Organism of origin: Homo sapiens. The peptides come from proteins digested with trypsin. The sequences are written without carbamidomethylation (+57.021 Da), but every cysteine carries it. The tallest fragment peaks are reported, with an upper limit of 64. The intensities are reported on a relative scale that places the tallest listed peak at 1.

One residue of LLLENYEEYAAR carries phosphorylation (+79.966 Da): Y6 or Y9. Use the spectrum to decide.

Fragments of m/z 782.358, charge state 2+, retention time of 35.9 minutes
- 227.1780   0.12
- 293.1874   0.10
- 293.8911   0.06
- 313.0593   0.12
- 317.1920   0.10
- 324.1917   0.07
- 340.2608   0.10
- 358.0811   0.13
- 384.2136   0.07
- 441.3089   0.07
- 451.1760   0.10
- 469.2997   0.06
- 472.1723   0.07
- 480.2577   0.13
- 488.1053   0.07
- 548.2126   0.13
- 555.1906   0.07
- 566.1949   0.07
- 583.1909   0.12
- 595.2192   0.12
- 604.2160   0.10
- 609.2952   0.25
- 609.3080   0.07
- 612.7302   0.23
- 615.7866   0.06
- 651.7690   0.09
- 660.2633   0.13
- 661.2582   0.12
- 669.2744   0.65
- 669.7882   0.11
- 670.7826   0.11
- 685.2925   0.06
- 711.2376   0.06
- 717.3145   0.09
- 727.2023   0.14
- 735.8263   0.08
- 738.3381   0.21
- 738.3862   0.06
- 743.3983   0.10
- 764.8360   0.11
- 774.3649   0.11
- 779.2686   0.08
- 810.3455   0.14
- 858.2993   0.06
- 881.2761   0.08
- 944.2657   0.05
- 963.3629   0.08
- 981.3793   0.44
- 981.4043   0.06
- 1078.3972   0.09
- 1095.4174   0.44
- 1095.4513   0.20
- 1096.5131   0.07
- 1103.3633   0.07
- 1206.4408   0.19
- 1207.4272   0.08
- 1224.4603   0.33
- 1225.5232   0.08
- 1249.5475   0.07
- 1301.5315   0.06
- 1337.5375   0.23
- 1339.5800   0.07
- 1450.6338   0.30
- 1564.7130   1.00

site: Y6 | peptide: LLLENY(ph)EEYAAR. Y6 fits y4 at 480.2577, y5 at 609.2952 and y6 at 738.3381; the alternative, Y9, fails to.

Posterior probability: 99%
Peaks accounted for: b2 227.1780, y3 317.1920, b3 340.2608, internal NY(ph) 358.0811, a4 441.3089, b4 469.2997, y4 480.2577, y8^2 548.2126, y9-NH3^2 604.2160, y5 609.2952, y9^2 612.7302, y10-H2O^2 660.2633, y10^2 669.2744, y11-NH3^2 717.3145, y6 738.3381, y7-H2O 963.3629, y7 981.3793, y8-NH3 1078.3972, y8 1095.4174, y9-H2O 1206.4408, y9-NH3 1207.4272, y9 1224.4603, b10-NH3 1301.5315, y10 1337.5375, y11 1450.6338